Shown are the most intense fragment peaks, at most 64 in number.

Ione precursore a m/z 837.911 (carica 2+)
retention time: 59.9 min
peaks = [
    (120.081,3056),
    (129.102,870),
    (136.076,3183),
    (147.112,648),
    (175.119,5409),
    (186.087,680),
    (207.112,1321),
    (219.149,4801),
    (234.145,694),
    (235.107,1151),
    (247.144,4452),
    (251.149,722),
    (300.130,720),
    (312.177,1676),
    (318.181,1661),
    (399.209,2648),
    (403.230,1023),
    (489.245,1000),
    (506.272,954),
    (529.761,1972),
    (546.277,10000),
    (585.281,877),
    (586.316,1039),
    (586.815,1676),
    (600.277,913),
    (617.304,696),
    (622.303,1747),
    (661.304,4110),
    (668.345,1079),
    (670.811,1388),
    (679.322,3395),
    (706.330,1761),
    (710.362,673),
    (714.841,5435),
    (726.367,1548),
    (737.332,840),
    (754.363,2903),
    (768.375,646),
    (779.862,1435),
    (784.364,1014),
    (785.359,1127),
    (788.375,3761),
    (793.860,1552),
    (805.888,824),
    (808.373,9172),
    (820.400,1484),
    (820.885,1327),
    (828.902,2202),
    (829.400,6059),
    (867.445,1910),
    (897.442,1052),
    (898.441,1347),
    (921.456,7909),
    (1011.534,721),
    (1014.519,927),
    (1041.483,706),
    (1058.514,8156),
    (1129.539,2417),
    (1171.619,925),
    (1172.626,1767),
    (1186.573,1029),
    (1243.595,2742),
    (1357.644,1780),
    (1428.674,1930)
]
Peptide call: VFANGQHLFDFSHR, 0.99
Modifications: none
Elemental formula: C77H107N23O20
Monoisotopic mass: 1673.8063 Da
Intensity explained: 82%
Organism: Mus musculus
Assignments: 546.277 = y4; 808.373 = y6; 1058.514 = y8; 921.456 = y7; 829.400 = precursor-NH3++; 714.841 = y12++; 175.119 = y1; 219.149 = a2; 247.144 = b2; 661.304 = y5; 788.375 = y13++; 679.322 = y11++; 120.081 = immonium F; 754.363 = b7; 1243.595 = y10; 399.209 = y3; 1129.539 = b10; 828.902 = precursor-H2O++; 529.761 = y8++; 1428.674 = y12; 867.445 = b8; 1357.644 = y11; 706.330 = y12-NH3++; 622.303 = y10++; 312.177 = y2; 318.181 = b3; 726.367 = a7; 779.862 = y13-NH3++; 670.811 = y11-NH3++; 207.112 = int FS-CO; 235.107 = int FS; 1186.573 = y9; 489.245 = b5; 1014.519 = b9; 600.277 = b6-NH3; 585.281 = y9-NH3++; 737.332 = b7-NH3; 251.149 = int HL; 300.130 = int NGQ; 1041.483 = y8-NH3; 617.304 = b6; 186.087 = int AN

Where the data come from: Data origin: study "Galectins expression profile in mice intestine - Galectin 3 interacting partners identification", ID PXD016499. Sample origin: Mus musculus. The sample: strain: C57BL/6; material: jejunum enterocytes. Proteins were digested with trypsin. The peptide ions were fragmented by HCD.